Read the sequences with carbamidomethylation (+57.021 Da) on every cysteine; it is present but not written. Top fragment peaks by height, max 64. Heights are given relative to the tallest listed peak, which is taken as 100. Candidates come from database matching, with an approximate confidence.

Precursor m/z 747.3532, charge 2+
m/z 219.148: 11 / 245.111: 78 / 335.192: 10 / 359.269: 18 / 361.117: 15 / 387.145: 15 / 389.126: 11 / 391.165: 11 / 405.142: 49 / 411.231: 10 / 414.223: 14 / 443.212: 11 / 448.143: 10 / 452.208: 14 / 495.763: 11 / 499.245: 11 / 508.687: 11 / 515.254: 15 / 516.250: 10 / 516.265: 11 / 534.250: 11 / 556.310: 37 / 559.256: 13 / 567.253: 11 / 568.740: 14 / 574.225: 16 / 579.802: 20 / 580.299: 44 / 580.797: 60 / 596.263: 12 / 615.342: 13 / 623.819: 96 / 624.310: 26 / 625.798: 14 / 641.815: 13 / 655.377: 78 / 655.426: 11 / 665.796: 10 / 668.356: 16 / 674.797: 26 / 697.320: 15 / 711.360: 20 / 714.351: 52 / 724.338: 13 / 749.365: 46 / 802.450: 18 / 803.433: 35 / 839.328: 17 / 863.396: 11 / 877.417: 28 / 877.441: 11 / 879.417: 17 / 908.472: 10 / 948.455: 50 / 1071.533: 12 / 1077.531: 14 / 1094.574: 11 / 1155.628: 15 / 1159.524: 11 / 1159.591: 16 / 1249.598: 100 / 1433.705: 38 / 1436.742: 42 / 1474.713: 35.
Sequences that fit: {"KQDLAVFSEACPE": 0.60}
Fragment assignments: 245.11 y2+; 361.12 int. EAC; 405.14 y3+; 556.31 b5+; 655.38 b6+; 802.45 b7+; 839.33 y7+; 1071.53 b10-H2O+; 1249.60 b11+

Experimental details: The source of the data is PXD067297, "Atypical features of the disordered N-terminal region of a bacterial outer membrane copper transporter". Species of origin: Caulobacter vibrioides NA1000. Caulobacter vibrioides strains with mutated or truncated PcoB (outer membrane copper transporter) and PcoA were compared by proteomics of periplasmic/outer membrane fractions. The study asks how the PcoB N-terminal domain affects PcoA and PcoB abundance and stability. Sample details: strain: NA1000; medium: PYE. The digest was prepared with trypsin. Run on timsTOF Pro.